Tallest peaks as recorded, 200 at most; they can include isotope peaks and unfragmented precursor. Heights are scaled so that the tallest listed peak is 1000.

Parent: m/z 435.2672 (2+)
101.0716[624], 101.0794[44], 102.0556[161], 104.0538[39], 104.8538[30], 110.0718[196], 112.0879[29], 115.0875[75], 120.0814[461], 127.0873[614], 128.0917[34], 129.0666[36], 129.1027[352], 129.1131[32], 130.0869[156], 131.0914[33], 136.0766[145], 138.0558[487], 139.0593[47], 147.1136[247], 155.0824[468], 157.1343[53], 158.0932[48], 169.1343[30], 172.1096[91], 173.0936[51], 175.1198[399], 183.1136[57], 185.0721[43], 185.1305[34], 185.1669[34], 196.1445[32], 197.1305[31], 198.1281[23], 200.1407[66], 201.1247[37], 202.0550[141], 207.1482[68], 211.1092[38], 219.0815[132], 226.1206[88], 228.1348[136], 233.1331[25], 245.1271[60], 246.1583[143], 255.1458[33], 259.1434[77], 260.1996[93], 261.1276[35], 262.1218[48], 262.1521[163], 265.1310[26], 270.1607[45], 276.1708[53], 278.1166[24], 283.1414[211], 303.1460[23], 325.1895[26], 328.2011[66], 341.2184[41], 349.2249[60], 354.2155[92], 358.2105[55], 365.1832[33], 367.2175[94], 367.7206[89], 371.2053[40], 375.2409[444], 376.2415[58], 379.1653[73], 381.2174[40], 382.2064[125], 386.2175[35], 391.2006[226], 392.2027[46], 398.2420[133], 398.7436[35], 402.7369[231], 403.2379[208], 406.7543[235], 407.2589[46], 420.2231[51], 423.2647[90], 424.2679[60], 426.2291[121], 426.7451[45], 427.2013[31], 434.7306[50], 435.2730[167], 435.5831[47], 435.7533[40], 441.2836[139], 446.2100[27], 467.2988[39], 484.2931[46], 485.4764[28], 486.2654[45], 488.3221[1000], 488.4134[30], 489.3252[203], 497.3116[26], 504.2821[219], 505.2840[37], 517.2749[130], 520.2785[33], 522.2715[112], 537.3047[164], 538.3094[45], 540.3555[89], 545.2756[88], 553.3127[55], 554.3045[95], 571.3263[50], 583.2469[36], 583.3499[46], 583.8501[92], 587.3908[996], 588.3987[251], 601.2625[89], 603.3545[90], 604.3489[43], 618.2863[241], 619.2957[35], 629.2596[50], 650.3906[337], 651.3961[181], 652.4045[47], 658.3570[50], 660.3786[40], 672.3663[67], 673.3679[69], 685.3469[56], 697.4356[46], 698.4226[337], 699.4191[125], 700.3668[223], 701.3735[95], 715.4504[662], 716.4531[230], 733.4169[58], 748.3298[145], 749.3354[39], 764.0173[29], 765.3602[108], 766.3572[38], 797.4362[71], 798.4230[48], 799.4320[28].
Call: GPQVLLSR, probability 99%
PTMs: none | Molecular formula: C38H68N12O11 | Precursor mass error: +7.8 ppm | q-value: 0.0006 | Protein: Transcription termination/antitermination protein NusA (nusA, A0A8S0X0F1) | Protein positions: 191-198 | Species: Acididesulfobacillus acetoxydans | Measured neutral mass: 868.520 Da
Labelled peaks: y4 at 488.3221; y5 at 587.3908; y6 at 715.4504; Imm-Q at 101.0716; a2 at 127.0873; b2 at 155.0824; y3 at 375.2409; y1 at 175.1198; y6-NH3 at 698.4226; y5 M+1 at 588.3987; y7^2+ at 406.7543; y6 M+1 at 716.4531; b3 at 283.1414; y4 M+1 at 489.3252; y2 at 262.1521; QV internal at 228.1348; y7-NH3^2+ at 398.2420; b4 at 382.2064; a4 at 354.2155; PQ internal at 226.1206; y2-NH3 at 245.1271; y6-H2O^2+ at 349.2249; y3 M+1 at 376.2415; LS-H2O internal at 183.1136; y3-NH3 at 358.2105; y1-NH3 at 158.0932; y6-H2O at 697.4356; y7^2+ M+1 at 407.2589; QVL internal at 341.2184; LS internal at 201.1247; y7-NH3^2+ M+1 at 398.7436; a2 M+1 at 128.0917; b4-NH3 at 365.1832; a3 at 255.1458; Imm-R at 129.1131; Imm-R-NH3 at 112.0879; b3-H2O at 265.1310; PQV internal at 325.1895
Probably co-isolated: AKQIVFNEEAR (3+), giving b2 at 200.1407; y2 at 246.1583; b3 at 328.2011; b4 at 441.2836; b5 at 540.3555; y5 at 618.2863; y6 at 765.3602

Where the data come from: Species of origin: Acididesulfobacillus acetoxydans. Sample conditions: strain: DSM 29876; material: cells; medium: anoxic basal medium with glycerol and yeast extract; time: mid-exponential phase; treatment: sulfate as electron acceptor (20 mM sulfate). Protein digestion was performed with trypsin. Fragmentation: HCD; instrument: Orbitrap Exploris 480.